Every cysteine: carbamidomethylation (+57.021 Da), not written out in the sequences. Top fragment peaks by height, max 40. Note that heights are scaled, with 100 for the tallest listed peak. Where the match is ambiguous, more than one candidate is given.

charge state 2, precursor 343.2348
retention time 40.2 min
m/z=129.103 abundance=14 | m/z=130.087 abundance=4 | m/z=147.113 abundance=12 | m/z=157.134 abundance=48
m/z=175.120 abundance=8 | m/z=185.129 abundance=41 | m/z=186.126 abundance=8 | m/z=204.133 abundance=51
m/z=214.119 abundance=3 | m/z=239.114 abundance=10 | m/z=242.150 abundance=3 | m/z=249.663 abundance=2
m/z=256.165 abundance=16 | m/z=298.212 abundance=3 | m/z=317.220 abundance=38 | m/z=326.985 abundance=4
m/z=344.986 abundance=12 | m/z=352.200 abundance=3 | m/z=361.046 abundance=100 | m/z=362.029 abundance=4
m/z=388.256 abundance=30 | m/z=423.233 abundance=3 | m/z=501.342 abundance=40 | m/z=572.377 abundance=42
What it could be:
1. LALALGK (near certain)
Formula: C32H60N8O8
Precursor mass error: +2.4 ppm
Bonds covered: 6 of 6
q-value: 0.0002
Organism: Brucella abortus
Order not fixed by the main ion series: none
Ion assignments: y1 (147.113); y2 (204.133); y3 (317.220); y4 (388.256); y5 (501.342); y6 (572.377); b2 (185.129); b3 (298.212); y1-H2O (129.103); y1-NH3 (130.087); y2-H2O (186.126); a2 (157.134); internal-ALG (242.150); internal-ALA (256.165)

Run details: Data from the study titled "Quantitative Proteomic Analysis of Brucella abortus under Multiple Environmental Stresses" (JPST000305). Origin (species): Brucella abortus. Enzyme used for proteolysis: trypsin. Measurements were performed with Q Exactive as the instrument.